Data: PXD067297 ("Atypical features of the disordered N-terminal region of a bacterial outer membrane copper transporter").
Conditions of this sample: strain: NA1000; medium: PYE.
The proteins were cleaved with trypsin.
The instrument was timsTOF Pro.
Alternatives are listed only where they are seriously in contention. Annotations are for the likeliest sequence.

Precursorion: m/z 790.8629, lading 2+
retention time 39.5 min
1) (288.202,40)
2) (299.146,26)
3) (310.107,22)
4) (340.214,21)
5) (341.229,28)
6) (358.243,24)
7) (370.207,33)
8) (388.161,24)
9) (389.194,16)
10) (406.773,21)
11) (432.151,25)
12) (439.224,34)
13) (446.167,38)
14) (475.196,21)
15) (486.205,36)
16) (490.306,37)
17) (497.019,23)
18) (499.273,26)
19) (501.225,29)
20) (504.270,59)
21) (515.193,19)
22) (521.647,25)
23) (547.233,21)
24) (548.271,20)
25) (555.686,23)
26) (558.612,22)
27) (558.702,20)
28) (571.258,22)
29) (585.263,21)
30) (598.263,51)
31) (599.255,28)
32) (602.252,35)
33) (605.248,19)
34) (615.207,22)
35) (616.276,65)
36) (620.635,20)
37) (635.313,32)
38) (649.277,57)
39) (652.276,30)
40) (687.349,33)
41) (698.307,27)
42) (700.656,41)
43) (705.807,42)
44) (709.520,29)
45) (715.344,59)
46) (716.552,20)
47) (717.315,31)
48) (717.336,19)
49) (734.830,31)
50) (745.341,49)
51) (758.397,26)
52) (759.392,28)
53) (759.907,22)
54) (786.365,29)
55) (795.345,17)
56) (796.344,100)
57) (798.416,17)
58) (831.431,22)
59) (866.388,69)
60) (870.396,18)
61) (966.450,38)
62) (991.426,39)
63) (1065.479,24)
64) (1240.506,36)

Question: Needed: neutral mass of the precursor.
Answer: 1579.711 Da, i.e. (m/z − 1.00728) × 2.

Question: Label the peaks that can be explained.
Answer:
| m/z | ion |
|---|---|
| 288.20 | y2 |
| 504.27 | y4 |
| 635.31 | y5 |
| 795.35 | y6 |
| 866.39 | y7 |
| 1240.51 | y10 |
| 649.28 | y11(2+) |
| 705.81 | y12(2+) |
| 616.28 | b6 |
| 715.34 | b7 |
| 598.26 | b6-H2O |
| 687.35 | a7 |
| 388.16 | int(GLGC[+57.0215]) |
| 432.15 | int(GC[+57.0215]DV) |
| 446.17 | int(LGC[+57.0215]D) |

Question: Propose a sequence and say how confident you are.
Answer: IGLGC[+57.0215]DVAC[+57.0215]MTDIR 99%

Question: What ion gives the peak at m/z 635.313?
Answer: The identity of the m/z 635.313 peak is y5: the last 5 residues (MTDIR), charge 1+.

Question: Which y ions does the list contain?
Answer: y2, y4, y5, y6, y7, y10, y11 and y12.

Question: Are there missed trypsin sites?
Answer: No site was missed.

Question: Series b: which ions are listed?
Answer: b6 and b7.